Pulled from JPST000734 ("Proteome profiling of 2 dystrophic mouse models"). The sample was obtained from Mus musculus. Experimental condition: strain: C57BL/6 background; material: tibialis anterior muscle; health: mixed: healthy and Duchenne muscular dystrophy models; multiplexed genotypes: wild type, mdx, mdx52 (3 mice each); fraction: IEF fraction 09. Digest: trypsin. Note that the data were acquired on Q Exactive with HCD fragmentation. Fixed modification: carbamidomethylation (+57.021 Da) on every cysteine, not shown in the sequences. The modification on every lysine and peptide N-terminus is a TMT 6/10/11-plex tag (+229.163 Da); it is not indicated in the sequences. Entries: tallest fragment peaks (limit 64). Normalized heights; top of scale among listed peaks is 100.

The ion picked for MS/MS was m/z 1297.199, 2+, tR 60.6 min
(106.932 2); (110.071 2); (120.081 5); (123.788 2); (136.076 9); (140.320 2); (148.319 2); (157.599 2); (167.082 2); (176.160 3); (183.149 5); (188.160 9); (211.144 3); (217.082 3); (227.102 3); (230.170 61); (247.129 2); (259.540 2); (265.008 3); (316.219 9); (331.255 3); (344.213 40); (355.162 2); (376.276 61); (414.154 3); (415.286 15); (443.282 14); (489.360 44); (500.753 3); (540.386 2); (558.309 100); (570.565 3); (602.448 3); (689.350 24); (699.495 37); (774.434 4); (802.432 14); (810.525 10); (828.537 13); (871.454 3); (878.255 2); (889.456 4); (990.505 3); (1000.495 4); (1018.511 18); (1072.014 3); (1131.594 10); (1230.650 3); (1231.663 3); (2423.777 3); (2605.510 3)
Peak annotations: 376.276 (y1), 489.360 (y2), 602.448 (y3), 699.495 (y4), 828.537 (y5), 344.213 (b1), 443.282 (b2), 558.309 (b3), 689.350 (b4), 802.432 (b5), 889.456 (b6), 1018.511 (b7), 1131.594 (b8), 1230.650 (b9), 810.525 (y5-H2O), 871.454 (b6-H2O), 1000.495 (b7-H2O), 316.219 (a1), 415.286 (a2), 774.434 (a5), 183.149 (int PI-CO), 211.144 (int PI), 217.082 (int SE), 227.102 (int EP), 136.076 (Y immonium), 230.170 (tag ion), 1231.663 (b9 13C)
Best hit: NVDMLSELVQEYDEPILK
ID confidence: 0.99
Runners-up: n/a
Chemical formula: C110[13C]8H191N23[15N]2O37S; Species: Mus musculus; Neutral mass: 2592.383 Da; Stretches of unproven order: Q10-D13